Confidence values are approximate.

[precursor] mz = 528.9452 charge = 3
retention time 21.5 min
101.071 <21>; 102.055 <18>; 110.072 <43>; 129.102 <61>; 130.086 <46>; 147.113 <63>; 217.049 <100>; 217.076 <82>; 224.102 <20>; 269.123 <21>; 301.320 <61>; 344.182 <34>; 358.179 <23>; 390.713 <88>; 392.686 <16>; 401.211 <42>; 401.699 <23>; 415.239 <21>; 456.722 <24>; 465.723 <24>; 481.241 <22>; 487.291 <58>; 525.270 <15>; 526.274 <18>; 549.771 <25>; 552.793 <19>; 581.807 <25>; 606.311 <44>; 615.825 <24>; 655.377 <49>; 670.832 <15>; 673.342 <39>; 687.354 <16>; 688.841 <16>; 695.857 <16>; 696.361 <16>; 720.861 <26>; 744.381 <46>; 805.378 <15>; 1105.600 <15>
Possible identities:
#1 PPSQAPHSQPAPGSVK (good)
Elemental formula: C69H109N21O22
Theoretical neutral mass: 1583.8056 Da
Mass error: +5.1 ppm
Share of listed intensity explained: 44%
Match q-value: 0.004
Observed mass: 1583.814 Da
What each peak is: 101.071 Q immonium; 110.072 H immonium; 129.102 y1-18; 130.086 y1-17; 147.113 y1; 358.179 b7^2+; 392.686 b8-18^2+; 401.699 b8^2+; 456.722 b9-18^2+; 465.723 b9^2+; 481.241 b5; 487.291 y5; 549.771 b11^2+; 552.793 y11^2+; 655.377 y7; 695.857 y14^2+; 696.361 y14^2+ M+1; 744.381 y15^2+

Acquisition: The biological material was derived from Mus musculus. Sample details: strain: C57BL/10J; extract: SDS lysate, MED FASP LysC and trypsin digest. Digestion was done with trypsin. Instrument: Q Exactive HF (fragmentation by HCD).